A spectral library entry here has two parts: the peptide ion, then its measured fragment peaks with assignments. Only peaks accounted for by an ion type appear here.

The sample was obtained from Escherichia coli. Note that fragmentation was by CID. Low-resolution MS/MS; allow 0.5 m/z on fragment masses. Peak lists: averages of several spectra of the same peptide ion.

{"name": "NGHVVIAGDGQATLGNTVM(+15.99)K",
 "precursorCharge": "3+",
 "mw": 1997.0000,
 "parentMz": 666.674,
 "peak_mz": [494.20, 507.30, 524.90, 560.40, 608.30, 610.90, 620.40, 691.40, 696.10, 753.00, 778.40, 779.50, 803.60, 853.10, 863.50, 879.50, 880.50, 926.60, 932.50, 950.50],
 "I": [21, 21, 34, 96, 33, 76, 40, 30, 40, 34, 59, 21, 33, 33, 24, 65, 24, 100, 19, 23],
 "assignment": ["y4", "b5", "b11 2+", "b12 2+", "y5", "b13 2+", "b6", "b7", "b15 2+", "b16 2+", "y7", "y7 M+1", "b17 2+", "b18 2+", "b9", "y8", "y8 M+1", "b19 2+", "y9-H2O", "y9"]}
Est. probability: 0.99

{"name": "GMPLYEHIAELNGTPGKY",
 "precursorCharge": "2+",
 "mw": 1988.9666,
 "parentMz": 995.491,
 "peak_mz": [464.30, 736.40, 737.40, 796.80, 828.40, 849.40, 901.70, 941.50, 1049.60, 1050.70, 1141.50, 1142.60, 1162.60, 1163.50, 1254.50, 1255.70, 1299.40, 1300.60, 1368.60, 1369.60, 1428.70, 1508.70, 1526.70, 1527.70, 1591.80],
 "I": [55, 20, 11, 17, 10, 18, 100, 47, 30, 11, 34, 11, 13, 11, 36, 17, 30, 16, 20, 11, 17, 25, 74, 50, 10],
 "assignment": ["y4", "y7", "y7 M+1", "y14 2+", "b7", "y8", "y16 2+", "b8", "y10", "y10 M+1", "b10", "b10 M+1", "y11", "y11 M+1", "b11", "b11 M+1", "y12", "y12 M+1", "b12", "b12 M+1", "y13", "b14-H2O", "b14", "b14 M+1", "y14"]}
Est. probability: 0.99

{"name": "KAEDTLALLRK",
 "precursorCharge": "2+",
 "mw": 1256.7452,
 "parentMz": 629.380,
 "peak_mz": [303.20, 416.30, 426.20, 478.30, 529.10, 545.20, 546.30, 619.90, 658.30, 814.50, 815.50, 824.50, 929.40, 930.40, 955.70, 1058.40, 1111.50, 1112.60, 1129.40],
 "I": [21, 25, 17, 30, 46, 51, 21, 62, 15, 61, 17, 14, 100, 22, 32, 15, 75, 38, 28],
 "assignment": ["y2", "y3", "b4-H2O", "b9 2+", "y4", "b5", "b5 M+1", "prec-H2O 2+", "b6", "y7", "y7 M+1", "b8-H2O", "y8", "y8 M+1", "b9", "y9", "b10", "b10 M+1", "y10"]}
Est. probability: 0.99

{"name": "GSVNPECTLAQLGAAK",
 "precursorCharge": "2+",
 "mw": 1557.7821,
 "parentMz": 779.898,
 "peak_mz": [340.30, 346.30, 358.30, 459.40, 567.30, 570.40, 587.40, 588.40, 601.60, 649.50, 658.50, 669.30, 872.60, 873.60, 883.50, 901.50, 954.50, 975.60, 976.60, 1104.60, 1184.60, 1201.60, 1202.60, 1315.70, 1316.70],
 "I": [5, 6, 8, 11, 6, 5, 11, 4, 48, 9, 66, 4, 14, 8, 6, 6, 7, 27, 12, 7, 4, 100, 58, 9, 5],
 "assignment": ["b4-H2O", "y4", "b4", "y5", "b6-NH3", "y6-NH3", "y6", "y6 M+1", "y12 2+", "y13-H2O 2+", "y7", "b7-H2O", "y9", "y9 M+1", "b9-H2O", "b9", "b10-H2O", "y10", "y10 M+1", "y11", "y12-NH3", "y12", "y12 M+1", "y13", "y13 M+1"]}
Est. probability: 0.99

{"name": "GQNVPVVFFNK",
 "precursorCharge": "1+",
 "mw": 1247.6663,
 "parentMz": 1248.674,
 "peak_mz": [555.40, 654.40, 655.40, 676.40, 694.50, 823.40, 833.50, 841.40, 850.50, 949.50, 988.50, 1230.60],
 "I": [24, 24, 4, 5, 11, 4, 10, 14, 100, 10, 15, 13],
 "assignment": ["y4", "y5", "y5 M+1", "b7-H2O", "b7", "b8-H2O", "y7-NH3", "b8", "y7", "y8", "b9", "prec-H2O"]}
Est. probability: 0.99

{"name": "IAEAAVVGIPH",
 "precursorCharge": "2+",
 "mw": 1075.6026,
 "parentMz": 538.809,
 "peak_mz": [253.20, 366.20, 385.20, 423.10, 424.10, 438.00, 446.90, 456.10, 522.20, 523.30, 530.00, 555.30, 556.20, 621.30, 622.30, 654.10, 655.20, 692.30, 711.20, 712.30, 763.50, 824.20, 825.30, 892.40],
 "I": [46, 63, 9, 100, 21, 6, 6, 27, 64, 18, 27, 27, 7, 34, 11, 95, 29, 18, 96, 27, 10, 58, 26, 13],
 "assignment": ["y2", "y3", "b4", "y4", "y4 M+1", "b5-H2O", "y9 2+", "b5", "y5", "y5 M+1", "prec-H2O 2+", "b6", "b6 M+1", "y6", "y6 M+1", "b7", "b7 M+1", "y7", "b8", "b8 M+1", "y8", "b9", "b9 M+1", "y9"]}
Est. probability: 0.99